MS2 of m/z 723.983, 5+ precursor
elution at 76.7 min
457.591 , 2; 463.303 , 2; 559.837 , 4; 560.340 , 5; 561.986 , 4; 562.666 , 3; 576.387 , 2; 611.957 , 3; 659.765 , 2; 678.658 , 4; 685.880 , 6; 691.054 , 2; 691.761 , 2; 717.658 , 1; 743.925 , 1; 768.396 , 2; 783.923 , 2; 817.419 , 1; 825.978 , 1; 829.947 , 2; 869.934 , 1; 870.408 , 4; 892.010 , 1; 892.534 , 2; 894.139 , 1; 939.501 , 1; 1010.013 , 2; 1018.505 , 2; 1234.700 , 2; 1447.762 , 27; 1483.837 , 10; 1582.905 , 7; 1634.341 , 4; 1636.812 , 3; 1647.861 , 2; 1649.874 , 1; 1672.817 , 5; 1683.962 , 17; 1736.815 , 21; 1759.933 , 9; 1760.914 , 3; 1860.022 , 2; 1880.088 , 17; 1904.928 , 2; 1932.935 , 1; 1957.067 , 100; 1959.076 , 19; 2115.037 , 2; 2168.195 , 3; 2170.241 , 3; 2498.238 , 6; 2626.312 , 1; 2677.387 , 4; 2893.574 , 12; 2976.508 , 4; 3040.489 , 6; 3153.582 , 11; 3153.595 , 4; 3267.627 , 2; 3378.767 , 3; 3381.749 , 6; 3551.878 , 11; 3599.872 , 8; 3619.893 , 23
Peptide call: HVIIIM(ox)TDGLHNM(ox)GGDPVTVIHDIRYLLDIGR, 0.90
PTMs: oxidation on M6 and oxidation on M13 | Elemental formula: C159H259N45O47S2 | Bond coverage: 10 of 31 | Precursor neutral mass: 3614.879 Da
Matched peaks: 1736.82 b16, 1683.96 y14, 1880.09 y16, 3153.58 y28, 1483.84 y12, 1582.91 y13, 685.88 y11++, 2498.24 b23, 3040.49 y27, 560.34 y9++ 13C, 1672.82 b16-CH4SO, 2976.51 y27-CH4SO, 559.84 y9++, 561.99 y14+++, 2677.39 y24, 678.66 b19+++, 611.96 b17+++, 1904.93 a18, 457.59 y11+++, 576.39 b5, 2115.04 b20-H2O, 463.30 b4, 1932.94 b18, 939.50 b8, 892.01 y15++

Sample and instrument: The sample was prepared from Bos taurus. Experimental condition: material: feces; setting: rewilded free-ranging herd, forest and coastal foraging; extract: microbial cell protein, in-gel tryptic digest. Enzyme used for proteolysis: trypsin. Instrument: timsTOF Pro.